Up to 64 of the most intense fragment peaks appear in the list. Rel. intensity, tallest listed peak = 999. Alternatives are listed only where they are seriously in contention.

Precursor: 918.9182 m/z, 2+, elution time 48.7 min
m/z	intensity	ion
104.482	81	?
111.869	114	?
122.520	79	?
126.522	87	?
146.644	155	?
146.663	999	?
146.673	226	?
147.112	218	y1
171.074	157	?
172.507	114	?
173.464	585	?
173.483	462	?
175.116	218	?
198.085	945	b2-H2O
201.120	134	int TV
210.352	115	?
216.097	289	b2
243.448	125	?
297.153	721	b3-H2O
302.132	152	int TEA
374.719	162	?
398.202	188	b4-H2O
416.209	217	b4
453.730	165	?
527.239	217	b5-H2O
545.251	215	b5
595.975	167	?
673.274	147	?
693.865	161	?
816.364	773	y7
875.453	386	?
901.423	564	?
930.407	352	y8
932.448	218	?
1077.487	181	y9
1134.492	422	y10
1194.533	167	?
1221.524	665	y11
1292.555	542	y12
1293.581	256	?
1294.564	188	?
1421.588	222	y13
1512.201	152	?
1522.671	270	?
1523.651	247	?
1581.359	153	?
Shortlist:
1) (+57.02)-GTVTEASGFNPEEDAQK | 60%
Measured neutral mass: 1835.822 Da

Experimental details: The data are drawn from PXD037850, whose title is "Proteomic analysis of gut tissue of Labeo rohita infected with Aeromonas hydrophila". The sample derives from Labeo rohita. The protease used was trypsin. MS/MS on Orbitrap Fusion, fragmentation by HCD.